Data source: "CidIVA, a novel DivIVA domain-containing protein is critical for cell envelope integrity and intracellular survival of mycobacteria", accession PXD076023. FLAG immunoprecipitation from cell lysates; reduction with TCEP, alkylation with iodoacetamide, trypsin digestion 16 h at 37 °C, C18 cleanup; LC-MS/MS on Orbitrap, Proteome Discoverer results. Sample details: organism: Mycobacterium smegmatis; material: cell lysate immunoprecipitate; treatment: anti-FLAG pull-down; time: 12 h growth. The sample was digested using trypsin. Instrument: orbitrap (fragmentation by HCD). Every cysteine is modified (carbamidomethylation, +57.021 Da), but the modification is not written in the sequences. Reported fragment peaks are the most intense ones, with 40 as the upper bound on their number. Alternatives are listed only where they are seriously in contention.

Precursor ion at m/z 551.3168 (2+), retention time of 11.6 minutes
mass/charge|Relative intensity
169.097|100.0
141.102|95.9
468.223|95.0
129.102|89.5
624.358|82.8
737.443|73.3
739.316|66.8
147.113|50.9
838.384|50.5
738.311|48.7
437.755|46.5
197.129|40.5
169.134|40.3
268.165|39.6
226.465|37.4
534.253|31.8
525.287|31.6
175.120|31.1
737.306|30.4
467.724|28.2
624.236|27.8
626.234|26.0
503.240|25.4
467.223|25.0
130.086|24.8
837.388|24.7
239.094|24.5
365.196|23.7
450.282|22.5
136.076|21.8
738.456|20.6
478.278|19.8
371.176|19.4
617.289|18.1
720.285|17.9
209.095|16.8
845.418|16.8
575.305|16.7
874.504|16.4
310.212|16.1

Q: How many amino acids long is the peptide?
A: Residue count: 11.

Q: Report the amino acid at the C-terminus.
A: Arginine, symbol R.

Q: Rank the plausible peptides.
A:
1. GVAHLVAAAHR 99%

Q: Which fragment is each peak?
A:
129.10 a2
175.12 y1
365.20 b4
437.76 y8++
450.28 a5
478.28 b5
525.29 y5
624.36 y6
737.44 y7
874.50 y8

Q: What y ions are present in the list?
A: y1, y5, y6, y7 and y8.

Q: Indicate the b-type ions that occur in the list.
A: b4 and b5.

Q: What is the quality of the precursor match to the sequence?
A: Referenced to the computed m/z of 551.3174, the error is -1.1 ppm.

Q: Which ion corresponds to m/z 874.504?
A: mz=874.504; ion=y8; description=the last 8 residues (HLVAAAHR), charge 1+